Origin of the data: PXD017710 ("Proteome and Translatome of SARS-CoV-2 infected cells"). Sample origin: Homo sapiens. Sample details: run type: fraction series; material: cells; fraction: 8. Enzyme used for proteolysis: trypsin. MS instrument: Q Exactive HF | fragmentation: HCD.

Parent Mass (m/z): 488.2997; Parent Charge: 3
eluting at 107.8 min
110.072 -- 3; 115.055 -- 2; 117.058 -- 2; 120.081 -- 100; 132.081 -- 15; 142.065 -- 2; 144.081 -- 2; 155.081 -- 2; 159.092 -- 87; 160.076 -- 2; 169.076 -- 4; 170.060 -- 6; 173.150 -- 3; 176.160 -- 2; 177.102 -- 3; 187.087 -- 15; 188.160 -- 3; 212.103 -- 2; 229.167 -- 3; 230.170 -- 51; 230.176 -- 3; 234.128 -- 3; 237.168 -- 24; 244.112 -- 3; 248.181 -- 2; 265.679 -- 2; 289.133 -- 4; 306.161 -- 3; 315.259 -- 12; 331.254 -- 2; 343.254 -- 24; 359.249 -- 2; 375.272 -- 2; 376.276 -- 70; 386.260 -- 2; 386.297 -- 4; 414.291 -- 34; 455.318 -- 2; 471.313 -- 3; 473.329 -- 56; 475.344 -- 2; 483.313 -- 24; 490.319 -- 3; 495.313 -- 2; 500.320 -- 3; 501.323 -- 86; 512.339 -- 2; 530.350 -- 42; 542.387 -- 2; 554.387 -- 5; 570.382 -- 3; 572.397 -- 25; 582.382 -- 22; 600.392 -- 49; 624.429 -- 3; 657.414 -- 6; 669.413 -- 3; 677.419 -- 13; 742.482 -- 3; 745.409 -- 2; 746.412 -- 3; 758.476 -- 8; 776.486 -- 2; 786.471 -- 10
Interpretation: (+229.16)-IASVWFGPK(+229.16) (confident)
Calculated mass: 1461.8750 Da
Share of listed intensity explained: 85%
Cleavages seen: 8 of 8
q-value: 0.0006
Source protein: Choline/ethanolamine transporter FLVCR1 (FLVCR1, Q9Y5Y0)
Protein's organism: Homo sapiens
Measured neutral mass: 1461.877 Da
Order not shown by the fragments: none
Fragment annotation: {"imm F": 120.081, "int(GP)": 155.081, "imm W": 159.092, "intact tag": 230.170, "y2++": 237.168, "y3++": 265.679, "a1+": 315.259, "b1+": 343.254, "y1-NH3+": 359.249, "y1+": 376.276, "a2+": 386.297, "b2+": 414.291, "y2-H2O+": 455.318, "y2+": 473.329, "b3-H2O+": 483.313, "b3+": 501.323, "y3-H2O+": 512.339, "y3+": 530.350, "a4+": 572.397, "b4-H2O+": 582.382, "b4+": 600.392, "y4+": 677.419, "a5+": 758.476, "b5+": 786.471}